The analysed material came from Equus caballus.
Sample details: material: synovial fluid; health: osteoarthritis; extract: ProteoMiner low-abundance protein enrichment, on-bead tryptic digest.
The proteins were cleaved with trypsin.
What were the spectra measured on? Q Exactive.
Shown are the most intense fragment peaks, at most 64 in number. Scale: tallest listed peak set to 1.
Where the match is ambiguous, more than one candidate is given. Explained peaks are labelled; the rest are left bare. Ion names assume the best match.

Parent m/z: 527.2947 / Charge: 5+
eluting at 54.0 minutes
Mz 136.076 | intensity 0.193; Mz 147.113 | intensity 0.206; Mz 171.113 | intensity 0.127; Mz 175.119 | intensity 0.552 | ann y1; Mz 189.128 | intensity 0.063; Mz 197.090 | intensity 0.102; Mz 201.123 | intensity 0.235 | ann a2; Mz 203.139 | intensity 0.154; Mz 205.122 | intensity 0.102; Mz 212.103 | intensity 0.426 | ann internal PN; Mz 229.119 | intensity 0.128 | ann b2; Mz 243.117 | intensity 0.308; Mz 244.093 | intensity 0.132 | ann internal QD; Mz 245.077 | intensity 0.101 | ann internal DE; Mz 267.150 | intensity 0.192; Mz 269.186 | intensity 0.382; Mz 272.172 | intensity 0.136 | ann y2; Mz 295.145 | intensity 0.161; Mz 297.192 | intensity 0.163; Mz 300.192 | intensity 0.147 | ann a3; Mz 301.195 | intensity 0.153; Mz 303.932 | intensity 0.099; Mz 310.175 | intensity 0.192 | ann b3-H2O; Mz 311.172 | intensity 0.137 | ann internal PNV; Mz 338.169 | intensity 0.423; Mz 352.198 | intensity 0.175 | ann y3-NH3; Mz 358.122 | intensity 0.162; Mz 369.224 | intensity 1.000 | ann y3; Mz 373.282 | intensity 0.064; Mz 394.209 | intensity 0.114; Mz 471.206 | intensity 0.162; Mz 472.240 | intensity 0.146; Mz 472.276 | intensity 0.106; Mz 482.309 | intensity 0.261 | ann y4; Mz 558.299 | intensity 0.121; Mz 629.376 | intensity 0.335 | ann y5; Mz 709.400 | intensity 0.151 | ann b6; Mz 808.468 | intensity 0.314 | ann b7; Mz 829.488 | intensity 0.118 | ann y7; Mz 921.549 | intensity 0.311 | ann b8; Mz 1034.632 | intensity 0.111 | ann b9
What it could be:
1. VEVRPQVLIQDESPNVTVFIPPR, probability 99%
Modifications: none
Share of listed intensity explained: 57%
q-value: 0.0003
Protein: Ig mu chain C region (IGHM, A0A3Q2H908)
Position in protein: 224-246
Precursor neutral mass: 2631.437 Da
Order not shown by the fragments: V1-E2, V3-Q6, Q10-V16, T17-V18